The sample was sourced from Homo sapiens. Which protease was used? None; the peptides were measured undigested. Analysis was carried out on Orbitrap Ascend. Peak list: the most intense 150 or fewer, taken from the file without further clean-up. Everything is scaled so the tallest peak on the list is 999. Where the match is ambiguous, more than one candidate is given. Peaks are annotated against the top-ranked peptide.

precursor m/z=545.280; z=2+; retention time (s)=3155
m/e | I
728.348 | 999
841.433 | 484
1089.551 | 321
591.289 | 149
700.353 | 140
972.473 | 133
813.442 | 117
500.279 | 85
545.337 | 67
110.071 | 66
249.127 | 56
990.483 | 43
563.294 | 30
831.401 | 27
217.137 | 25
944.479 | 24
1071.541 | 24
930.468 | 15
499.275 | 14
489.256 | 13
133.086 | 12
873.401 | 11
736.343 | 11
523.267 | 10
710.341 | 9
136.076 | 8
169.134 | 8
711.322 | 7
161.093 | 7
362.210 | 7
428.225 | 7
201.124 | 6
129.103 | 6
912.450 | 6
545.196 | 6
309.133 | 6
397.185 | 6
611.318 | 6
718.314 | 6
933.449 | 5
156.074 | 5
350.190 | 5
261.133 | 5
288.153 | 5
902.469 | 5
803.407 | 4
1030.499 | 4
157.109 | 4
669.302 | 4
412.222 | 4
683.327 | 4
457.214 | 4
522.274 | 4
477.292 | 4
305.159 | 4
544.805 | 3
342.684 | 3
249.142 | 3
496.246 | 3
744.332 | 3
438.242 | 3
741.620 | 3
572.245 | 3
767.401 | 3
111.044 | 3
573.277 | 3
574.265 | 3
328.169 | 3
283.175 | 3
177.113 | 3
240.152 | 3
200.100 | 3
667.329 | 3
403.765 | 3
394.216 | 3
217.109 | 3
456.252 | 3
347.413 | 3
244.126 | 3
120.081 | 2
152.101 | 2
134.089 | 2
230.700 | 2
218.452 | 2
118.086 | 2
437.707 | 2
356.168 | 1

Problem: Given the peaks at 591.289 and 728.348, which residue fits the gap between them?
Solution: The observed gap, 137.059, agrees with the residue mass of histidine (H), 137.059.

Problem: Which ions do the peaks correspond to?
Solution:
mz,ion
118.086,y1
249.127,y2
362.210,y3
499.275,y4
933.449,y8
428.225,b4
591.289,b5
728.348,b6
841.433,b7
972.473,b8
573.277,b5-H2O
574.265,b5-NH3
710.341,b6-H2O
711.322,b6-NH3
356.168,b6-NH3++
563.294,a5
700.353,a6
813.442,a7
944.479,a8
1089.551,precursor
572.245,int(PSSYH)
110.071,H immonium
136.076,Y immonium

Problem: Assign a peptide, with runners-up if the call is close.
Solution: RPSSYHIMV, probability 0.99

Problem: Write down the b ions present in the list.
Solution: b4, b5, b6, b7 and b8.

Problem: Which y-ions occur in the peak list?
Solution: y1, y2, y3, y4 and y8.

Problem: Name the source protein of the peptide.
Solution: Mucin-2 (MUC2, Q02817), residues 486 to 494.